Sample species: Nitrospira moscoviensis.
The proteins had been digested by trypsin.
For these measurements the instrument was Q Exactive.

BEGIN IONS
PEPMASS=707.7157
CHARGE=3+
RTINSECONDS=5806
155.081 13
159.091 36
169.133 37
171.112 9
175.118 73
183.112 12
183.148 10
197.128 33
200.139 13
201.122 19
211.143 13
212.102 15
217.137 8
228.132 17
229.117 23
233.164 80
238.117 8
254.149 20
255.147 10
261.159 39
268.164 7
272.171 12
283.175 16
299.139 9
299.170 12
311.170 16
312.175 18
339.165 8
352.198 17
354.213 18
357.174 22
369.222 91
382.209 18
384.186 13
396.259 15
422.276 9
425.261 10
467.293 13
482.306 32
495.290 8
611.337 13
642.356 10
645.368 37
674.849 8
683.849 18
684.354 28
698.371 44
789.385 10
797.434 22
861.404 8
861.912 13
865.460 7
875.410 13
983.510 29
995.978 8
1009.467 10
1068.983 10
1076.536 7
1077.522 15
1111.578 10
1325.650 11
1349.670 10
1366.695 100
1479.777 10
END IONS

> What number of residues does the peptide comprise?
Peptide length = 19 residues.

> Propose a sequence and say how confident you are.
#1 LFAGGPVLPGTQWVSWIHR (firm, 99%)

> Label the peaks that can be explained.
155.08 GP internal
159.09 imm(W)
169.13 PV-CO internal
175.12 y1
183.15 LP-CO internal
197.13 PV internal
211.14 LP internal
212.10 GGP internal
233.16 a2
254.15 GPV internal
261.16 b2
268.16 LPG internal
311.17 GGPV internal
312.18 y2
384.19 PGTQ internal
425.26 y3
611.34 y4
642.36 b7
674.85 y11-H2O 2+
683.85 y11 2+
684.35 y11 2+ 13C
698.37 y5
797.43 y6
983.51 y7
1111.58 y8
1349.67 y11-NH3
1366.70 y11
1479.78 y12

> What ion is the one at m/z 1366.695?
That peak, m/z 1366.695, is y11: the last 11 residues (PGTQWVSWIHR), charge 1+.

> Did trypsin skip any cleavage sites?
It has none.